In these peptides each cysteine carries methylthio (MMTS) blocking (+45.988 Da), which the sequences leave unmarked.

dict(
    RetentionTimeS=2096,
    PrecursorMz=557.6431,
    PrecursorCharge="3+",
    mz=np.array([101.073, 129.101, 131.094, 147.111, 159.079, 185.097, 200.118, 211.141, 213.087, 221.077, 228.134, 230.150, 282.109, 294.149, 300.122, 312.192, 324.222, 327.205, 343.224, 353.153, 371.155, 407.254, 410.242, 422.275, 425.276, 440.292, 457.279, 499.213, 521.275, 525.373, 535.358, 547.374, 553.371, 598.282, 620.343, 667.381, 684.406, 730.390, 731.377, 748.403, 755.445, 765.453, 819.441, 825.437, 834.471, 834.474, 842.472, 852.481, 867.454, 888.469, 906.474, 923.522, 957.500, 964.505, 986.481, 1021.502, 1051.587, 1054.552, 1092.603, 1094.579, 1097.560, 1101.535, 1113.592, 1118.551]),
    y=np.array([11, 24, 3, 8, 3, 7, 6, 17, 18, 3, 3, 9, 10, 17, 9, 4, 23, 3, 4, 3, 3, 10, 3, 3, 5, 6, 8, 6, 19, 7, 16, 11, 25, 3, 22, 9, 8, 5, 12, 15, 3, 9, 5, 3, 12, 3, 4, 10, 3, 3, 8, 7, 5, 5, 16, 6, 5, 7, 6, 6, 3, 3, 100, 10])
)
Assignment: KTPLLPDSAQVNIM(+15.99)K
Match confidence: 50%
Alternatives: KTPILPDSAQVNIM(+15.99)K, 50%
Mass alone cannot separate the I and L versions.
Neutral mass: 1669.907 Da
Matched peaks, assuming the first:
m/z 553.371: b5
m/z 620.343: y5
m/z 521.275: y4
m/z 294.149: y2
m/z 535.358: b5-H2O
m/z 748.403: y6
m/z 731.377: y6-NH3
m/z 834.471: b8-H2O
m/z 1118.551: y10
m/z 282.109: int(PDS-H2O)
m/z 852.481: b8
m/z 300.122: int(PDS)
m/z 230.150: b2
m/z 765.453: b7
m/z 684.406: y6-CH4SO
m/z 457.279: y4-CH4SO
m/z 906.474: y8
m/z 147.111: y1
m/z 525.373: a5
m/z 1054.552: y10-CH4SO
m/z 923.522: b9
m/z 440.292: b4
m/z 1021.502: y9
m/z 499.213: int(PDSAQ)
m/z 425.276: int(TPLL)
m/z 1051.587: b10
m/z 819.441: y7
m/z 957.500: y9-CH4SO
m/z 842.472: y8-CH4SO
m/z 312.192: int(TPL)
m/z 755.445: y7-CH4SO
m/z 888.469: y8-H2O
m/z 422.275: b4-H2O
m/z 1101.535: y10-NH3
m/z 371.155: int(PDSA)
m/z 327.205: b3
m/z 598.282: int(PDSAQV)

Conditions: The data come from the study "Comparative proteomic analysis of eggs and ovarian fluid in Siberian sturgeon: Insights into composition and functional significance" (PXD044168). Sampled organism(s): Acipenser baerii. Proteolysis: trypsin. What were the spectra measured on? Orbitrap Exploris 480.